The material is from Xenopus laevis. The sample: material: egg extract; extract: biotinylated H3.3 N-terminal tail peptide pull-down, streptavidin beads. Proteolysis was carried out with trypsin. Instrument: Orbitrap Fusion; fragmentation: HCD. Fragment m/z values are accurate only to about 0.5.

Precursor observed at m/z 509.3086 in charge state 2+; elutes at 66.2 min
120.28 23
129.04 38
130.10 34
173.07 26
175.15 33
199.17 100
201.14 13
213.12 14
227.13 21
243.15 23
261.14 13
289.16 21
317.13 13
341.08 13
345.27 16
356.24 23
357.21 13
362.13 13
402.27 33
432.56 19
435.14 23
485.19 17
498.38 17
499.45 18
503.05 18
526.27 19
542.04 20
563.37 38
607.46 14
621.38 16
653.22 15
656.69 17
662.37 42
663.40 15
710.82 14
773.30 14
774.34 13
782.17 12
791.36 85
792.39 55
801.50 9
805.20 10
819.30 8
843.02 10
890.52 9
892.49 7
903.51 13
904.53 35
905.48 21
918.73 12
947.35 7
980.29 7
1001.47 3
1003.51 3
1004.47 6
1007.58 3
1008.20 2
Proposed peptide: ILEVQLFR
Match confidence: almost certain
Modified residues: none | Molecular formula: C48H80N12O12 | Calculated monoisotopic mass: 1016.6019 Da | Precursor error: +0.8 ppm | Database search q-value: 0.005 | From protein: Cyclase associated actin cytoskeleton regulatory protein 2 L homeolog isoform X1 (cap2.L, A0A8J0VMQ7) | Taxon: Xenopus laevis | Neutral mass: 1016.603 Da
Marked peaks: 175.15: y1 | 199.17: a2 | 227.13: b2 | 356.24: b3 | 435.14: y3 | 563.37: y4 | 662.37: y5 | 663.40: y5 iso1 | 791.36: y6 | 792.39: y6 iso1 | 904.53: y7 | 905.48: y7 iso1